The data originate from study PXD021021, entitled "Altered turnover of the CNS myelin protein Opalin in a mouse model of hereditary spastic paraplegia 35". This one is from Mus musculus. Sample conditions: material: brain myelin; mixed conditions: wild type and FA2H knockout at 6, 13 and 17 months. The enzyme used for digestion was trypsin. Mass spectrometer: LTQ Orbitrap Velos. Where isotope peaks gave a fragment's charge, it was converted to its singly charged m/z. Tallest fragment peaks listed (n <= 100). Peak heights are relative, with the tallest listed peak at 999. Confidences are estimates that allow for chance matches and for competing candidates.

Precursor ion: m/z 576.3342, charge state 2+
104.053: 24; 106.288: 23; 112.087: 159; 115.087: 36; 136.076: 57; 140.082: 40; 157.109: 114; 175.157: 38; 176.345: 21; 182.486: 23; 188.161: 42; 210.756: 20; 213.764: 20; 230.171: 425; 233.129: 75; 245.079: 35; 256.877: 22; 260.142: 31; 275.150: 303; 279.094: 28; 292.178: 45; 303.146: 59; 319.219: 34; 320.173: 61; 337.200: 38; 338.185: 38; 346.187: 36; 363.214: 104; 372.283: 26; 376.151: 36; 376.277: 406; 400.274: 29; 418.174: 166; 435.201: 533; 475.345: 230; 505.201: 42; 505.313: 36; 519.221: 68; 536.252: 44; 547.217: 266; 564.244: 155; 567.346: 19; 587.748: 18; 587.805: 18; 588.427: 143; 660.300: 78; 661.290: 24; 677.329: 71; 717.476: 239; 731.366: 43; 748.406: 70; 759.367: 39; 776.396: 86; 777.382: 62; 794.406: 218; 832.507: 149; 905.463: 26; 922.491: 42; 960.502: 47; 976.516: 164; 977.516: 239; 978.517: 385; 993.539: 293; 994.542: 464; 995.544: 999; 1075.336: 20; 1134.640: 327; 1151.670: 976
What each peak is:
  376.28 y1 +K[+229.1629]
  475.35 y2 +V
  588.43 y3 +I
  717.48 y4 +E
  832.51 y5 +D
  320.17 b2 +RY
  435.20 b3 +D
  564.24 b4 +E
  677.33 b5 +I
  776.40 b6 +V
  303.15 b2-NH3
  418.17 b3-NH3
  547.22 b4-NH3
  660.30 b5-NH3
  759.37 b6-NH3
  292.18 a2
  536.25 a4
  748.41 a6
  1151.67 p
  245.08 DE internal
  112.09 immonium R-NH3
  136.08 immonium Y
  230.17 whole tag
Top hit: RYDEIVK[+229.1629] (99%)
Formula: C49[13C]4H87N12[15N]O15
Intensity explained: 49%
Bonds covered: 5 of 6
Source protein: Elongation factor 1-alpha 2 (Eef1a2, P62631)
Location: 166-172
Protein's organism: Mus musculus
Measured neutral mass: 1150.654 Da
Order not fixed by the main ion series: R1-Y2